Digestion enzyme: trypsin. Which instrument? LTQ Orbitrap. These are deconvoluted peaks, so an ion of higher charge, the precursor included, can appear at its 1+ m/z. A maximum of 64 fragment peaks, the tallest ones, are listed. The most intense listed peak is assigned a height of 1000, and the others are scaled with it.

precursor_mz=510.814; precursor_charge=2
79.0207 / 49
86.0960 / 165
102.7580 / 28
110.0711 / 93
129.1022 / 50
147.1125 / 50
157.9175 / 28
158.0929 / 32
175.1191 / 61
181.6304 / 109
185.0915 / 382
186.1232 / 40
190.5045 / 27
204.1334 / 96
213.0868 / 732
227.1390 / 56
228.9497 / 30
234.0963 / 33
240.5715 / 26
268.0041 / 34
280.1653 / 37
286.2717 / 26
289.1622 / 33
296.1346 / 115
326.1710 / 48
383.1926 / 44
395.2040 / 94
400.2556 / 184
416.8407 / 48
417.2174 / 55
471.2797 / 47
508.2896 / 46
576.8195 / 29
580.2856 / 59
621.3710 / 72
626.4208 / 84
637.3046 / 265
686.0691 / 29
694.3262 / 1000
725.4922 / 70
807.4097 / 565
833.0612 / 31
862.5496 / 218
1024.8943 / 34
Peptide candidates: {"GTHVIIPVGK": 0.99}
PTMs: none; Chemical formula: C47H81N13O12; Matched intensity: 26%; Cleavages seen: 7 of 9; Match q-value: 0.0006; Observed mass: 1019.613 Da
Peak annotations:
  862.5496 y8
  400.2556 y4
  86.0960 immonium L/I
  296.1346 b3
  204.1334 y2
  395.2040 b4
  110.0711 immonium H
  626.4208 y6
  621.3710 b6
  725.4922 y7
  129.1022 y1-H2O
  147.1125 y1
  508.2896 b5
  186.1232 y2-H2O